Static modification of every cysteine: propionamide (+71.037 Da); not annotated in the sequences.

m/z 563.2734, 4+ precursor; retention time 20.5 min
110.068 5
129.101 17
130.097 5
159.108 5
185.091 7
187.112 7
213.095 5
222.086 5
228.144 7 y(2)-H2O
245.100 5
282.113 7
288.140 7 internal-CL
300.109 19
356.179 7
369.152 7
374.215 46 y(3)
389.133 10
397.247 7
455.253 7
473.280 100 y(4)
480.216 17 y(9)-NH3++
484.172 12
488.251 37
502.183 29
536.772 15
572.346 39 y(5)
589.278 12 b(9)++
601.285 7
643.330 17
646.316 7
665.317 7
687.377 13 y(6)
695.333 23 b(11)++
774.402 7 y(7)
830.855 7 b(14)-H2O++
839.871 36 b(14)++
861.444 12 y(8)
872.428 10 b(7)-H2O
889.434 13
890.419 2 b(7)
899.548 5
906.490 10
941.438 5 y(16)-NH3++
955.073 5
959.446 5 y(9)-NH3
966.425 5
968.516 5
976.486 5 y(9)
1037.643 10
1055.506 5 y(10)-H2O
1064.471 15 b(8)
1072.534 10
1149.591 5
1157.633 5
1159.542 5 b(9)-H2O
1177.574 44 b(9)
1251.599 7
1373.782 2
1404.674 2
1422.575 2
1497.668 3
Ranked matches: {"THLHNWTCLPDSSDVVQAR": 0.99}
Mods: only the fixed ones | Formula: C96H148N30O31S | Calculated monoisotopic mass: 2249.0647 Da | Matched intensity: 55% | Bonds covered: 10 of 18 | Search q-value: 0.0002 | Protein match: Nebulin (NEB, A0A8C4F3W3) | Location: 3759-3777 | Taxon: Dicentrarchus labrax | Precursor neutral mass: 2249.064 Da | Residues whose order the peaks leave open: T1-T7, Q17-R19

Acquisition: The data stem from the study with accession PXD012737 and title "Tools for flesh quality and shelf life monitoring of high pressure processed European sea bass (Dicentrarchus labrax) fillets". Sample species: Dicentrarchus labrax. The study tests how high pressure processing (600 MPa, 25 °C, 5 min) affects the quality and shelf life of European sea bass fillets stored at 2 °C, compared with unprocessed control fillets. Label-free SWATH-MS proteomics was run on pooled myofibrillar and sarcoplasmic protein extracts from control and processed fillets after short-term and long-term storage. Experimental condition: run type: pooled QC. Protein digestion was performed with trypsin. Mass spectrometer: TripleTOF 5600.